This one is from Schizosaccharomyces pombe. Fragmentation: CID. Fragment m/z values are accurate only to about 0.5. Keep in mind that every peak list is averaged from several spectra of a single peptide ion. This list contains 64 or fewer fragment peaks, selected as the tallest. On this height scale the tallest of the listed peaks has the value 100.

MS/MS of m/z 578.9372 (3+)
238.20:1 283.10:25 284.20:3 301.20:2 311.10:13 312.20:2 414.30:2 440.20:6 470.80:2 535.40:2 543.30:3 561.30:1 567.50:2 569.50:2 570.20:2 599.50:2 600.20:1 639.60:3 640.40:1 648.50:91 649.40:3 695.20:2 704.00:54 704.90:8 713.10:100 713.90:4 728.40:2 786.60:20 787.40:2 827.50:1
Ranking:
- YFEPEEIVEHNNSK [confident, 99%]
Monoisotopic mass: 1733.7897 Da
Source protein: Probable cytochrome b5 1 (SPBC29A10.16c, O94391)
Species: Schizosaccharomyces pombe
Fragment assignments: a2 = 283.10, b2 = 311.10, b3 = 440.20, y9^2 = 535.40, y5 = 599.50, y11^2 = 648.50, y12-18^2 = 704.00, y12^2 = 713.10, y13^2 = 786.60